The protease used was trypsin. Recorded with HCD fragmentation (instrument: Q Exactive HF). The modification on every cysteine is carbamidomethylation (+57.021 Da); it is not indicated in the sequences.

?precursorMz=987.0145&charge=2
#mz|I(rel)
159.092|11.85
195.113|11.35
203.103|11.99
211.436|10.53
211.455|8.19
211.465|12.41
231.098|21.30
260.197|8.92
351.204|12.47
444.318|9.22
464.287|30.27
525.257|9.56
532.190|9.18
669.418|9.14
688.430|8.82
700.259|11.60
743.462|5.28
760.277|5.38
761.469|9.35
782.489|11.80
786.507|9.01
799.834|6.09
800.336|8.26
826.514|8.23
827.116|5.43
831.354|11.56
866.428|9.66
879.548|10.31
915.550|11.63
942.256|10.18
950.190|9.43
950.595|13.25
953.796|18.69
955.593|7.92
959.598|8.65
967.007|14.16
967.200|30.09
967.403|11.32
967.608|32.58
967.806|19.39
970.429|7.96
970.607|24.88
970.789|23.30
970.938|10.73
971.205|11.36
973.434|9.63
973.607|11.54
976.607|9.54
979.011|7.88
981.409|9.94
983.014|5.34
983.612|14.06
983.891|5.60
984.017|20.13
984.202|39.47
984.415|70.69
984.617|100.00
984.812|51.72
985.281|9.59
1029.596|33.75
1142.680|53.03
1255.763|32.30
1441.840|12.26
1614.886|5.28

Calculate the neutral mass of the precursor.
It comes to 1972.014 Da, via (m/z − 1.00728) × 2.

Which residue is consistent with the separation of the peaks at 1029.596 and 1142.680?
The spacing comes out at 113.084. That corresponds to leucine or isoleucine (L/I), residue mass 113.084.

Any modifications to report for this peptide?
The answer is no.

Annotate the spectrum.
y2 = 260.197 | y4 = 444.318 | y7 = 786.507 | y8 = 915.550 | y9 = 1029.596 | y10 = 1142.680 | y11 = 1255.763 | y12 = 1441.840 | b2 = 231.098 | b5 = 532.190 | b7 = 831.354 | b6-18 = 700.259 | a2 = 203.103 | imm(W) = 159.092

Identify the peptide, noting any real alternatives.
TEEGDWLLNETIQALLK
Probability: 0.99
Alternative assignments: n/a

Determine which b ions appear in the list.
b2, b5 and b7.

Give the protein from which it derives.
Sll0068 protein (sll0068, Q55138), residues 837 to 853.

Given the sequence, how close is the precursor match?
The deviation from the calculated m/z of 987.0149 is -0.4 ppm.